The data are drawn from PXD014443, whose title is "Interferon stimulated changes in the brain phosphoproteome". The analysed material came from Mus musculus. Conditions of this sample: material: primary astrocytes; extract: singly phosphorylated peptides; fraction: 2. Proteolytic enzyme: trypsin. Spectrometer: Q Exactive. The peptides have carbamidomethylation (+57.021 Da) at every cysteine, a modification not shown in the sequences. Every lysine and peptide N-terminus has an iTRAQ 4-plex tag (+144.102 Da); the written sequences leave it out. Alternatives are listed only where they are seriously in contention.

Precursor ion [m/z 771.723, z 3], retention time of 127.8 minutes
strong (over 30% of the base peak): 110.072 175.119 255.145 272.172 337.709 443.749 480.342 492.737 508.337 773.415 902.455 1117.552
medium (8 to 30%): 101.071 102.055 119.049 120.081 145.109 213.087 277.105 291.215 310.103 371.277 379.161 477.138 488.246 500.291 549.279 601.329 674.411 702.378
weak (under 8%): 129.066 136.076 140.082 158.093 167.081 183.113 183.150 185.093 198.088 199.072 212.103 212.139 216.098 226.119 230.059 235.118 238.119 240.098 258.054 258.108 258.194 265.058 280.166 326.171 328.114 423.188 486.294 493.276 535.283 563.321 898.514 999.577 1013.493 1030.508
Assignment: LLHPS[Phospho]PDLVSQEATLSEPR 99%
Matched intensity: 79%
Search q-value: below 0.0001
Protein: C-Maf-inducing protein (Cmip, Q9D486)
Observed mass: 2312.147 Da
Order not shown by the fragments: P4-D7, S16-E17
Labelled peaks:
imm Q: 101.07
imm E: 102.06
imm H: 110.07
tag ion: 145.11
y1-NH3: 158.09
y1: 175.12
internal-PD-CO: 185.09
internal-SQ-H2O: 198.09
internal-PD: 213.09
internal-SQ: 216.10
internal-HP: 235.12
internal-QE-H2O: 240.10
y2-NH3: 255.15
internal-QE: 258.11
b1: 258.19
internal-PS[Phospho]: 265.06
y2: 272.17
internal-PDL: 326.17
b5-H3PO4++: 337.71
b2: 371.28
b7-H3PO4++: 443.75
internal-PS[Phospho]PD: 477.14
a3: 480.34
y4: 488.25
b7++: 492.74
b8-H3PO4++: 500.29
b3: 508.34
b8++: 549.28
y5: 601.33
b5-H3PO4: 674.41
y6: 702.38
y7: 773.42
y8: 902.46
b8-H3PO4: 999.58
y9-NH3: 1013.49
y9: 1030.51
y10: 1117.55